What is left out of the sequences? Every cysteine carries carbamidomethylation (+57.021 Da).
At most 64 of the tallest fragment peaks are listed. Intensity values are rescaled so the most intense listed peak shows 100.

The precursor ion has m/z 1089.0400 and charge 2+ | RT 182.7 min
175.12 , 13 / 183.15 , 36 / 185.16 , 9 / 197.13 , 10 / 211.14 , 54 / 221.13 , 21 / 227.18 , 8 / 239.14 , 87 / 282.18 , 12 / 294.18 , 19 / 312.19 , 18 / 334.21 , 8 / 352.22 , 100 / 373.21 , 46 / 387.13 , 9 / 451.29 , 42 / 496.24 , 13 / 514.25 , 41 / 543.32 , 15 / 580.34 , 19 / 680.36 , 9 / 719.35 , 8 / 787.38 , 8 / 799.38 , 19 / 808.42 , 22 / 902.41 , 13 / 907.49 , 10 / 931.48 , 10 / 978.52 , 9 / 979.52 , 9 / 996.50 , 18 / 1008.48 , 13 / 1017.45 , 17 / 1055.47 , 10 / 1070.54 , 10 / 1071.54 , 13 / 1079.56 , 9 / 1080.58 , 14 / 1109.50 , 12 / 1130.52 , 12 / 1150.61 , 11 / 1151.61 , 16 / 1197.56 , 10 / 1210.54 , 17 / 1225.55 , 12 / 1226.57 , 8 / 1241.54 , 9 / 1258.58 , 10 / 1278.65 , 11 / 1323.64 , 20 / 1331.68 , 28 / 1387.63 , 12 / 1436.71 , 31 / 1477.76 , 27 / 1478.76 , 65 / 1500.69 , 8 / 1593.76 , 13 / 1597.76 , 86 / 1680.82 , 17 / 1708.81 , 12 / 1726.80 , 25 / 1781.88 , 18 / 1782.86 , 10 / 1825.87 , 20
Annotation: 373.21 (y3 +PEK); 787.38 (y7); 902.41 (y8 +D); 1017.45 (y9 +D); 1130.52 (y10 +L); 1258.58 (y11 +Q); 1387.63 (y12 +E); 1500.69 (y13 +L); 1597.76 (y14 +P); 799.38 (y14^2); 1726.80 (y15 +E); 1825.87 (y16 +V); 239.14 (b2 +(ac)-PV); 352.22 (b3 +I); 451.29 (b4 +V); 580.34 (b5 +E); 1241.54 (y11-NH3); 221.13 (b2-H2O); 334.21 (b3-H2O); 211.14 (a2)
Best match: (ac)-PVIVEPLEQLDDEDGLPEK
Certainty: 99%
Also possible: none close
Modifications: acetylation on the N-terminus; Theoretical neutral mass: 2176.0787 Da; Precursor mass error: -6.1 ppm; Intensity explained: 47%; Source protein: Splicing factor, proline- and glutamine-rich (SFPQ, P23246); Position in protein: 444-462; Taxon: Homo sapiens; Neutral mass: 2176.065 Da

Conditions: This sample is of Homo sapiens origin. Sample details: strain: OVISE; material: cultured cells; genotype: ARID1A mutant with tet-inducible wild-type ARID1A; treatment: doxycycline (ARID1A induction); dose: 1 µg/ml; time: 96 h; medium: RPMI 1640 with 10% fetal calf serum. Proteins were digested with trypsin. The peptide ions were fragmented by HCD.